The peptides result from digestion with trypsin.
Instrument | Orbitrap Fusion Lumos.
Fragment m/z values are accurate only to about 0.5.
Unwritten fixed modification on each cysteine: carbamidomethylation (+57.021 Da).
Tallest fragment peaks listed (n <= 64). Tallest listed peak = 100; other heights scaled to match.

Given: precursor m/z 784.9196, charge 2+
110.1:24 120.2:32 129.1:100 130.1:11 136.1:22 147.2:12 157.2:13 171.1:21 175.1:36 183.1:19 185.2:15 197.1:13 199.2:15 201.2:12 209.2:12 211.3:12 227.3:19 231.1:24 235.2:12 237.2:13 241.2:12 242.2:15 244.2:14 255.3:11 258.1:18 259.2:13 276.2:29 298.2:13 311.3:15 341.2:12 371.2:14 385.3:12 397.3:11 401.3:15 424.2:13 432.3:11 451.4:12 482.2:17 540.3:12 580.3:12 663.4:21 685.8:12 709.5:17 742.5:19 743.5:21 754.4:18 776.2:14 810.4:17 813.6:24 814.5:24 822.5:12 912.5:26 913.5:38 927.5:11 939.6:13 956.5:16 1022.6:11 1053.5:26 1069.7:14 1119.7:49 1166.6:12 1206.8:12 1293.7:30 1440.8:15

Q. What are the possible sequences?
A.
1) KFSSPSLLEEYLR (0.99)

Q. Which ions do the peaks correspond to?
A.
120.2	imm. F
136.1	imm. Y
157.2	y1-H2O
175.1	y1
258.1	b2-H2O
276.2	b2
432.3	b4-H2O
451.4	y3
580.3	y4
709.5	y5
776.2	p-H2O++
822.5	y6
1022.6	y8
1119.7	y9
1206.8	y10
1293.7	y11
1440.8	y12

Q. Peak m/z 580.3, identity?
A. That peak, m/z 580.3, is y4: the last 4 residues (EYLR), charge 1+.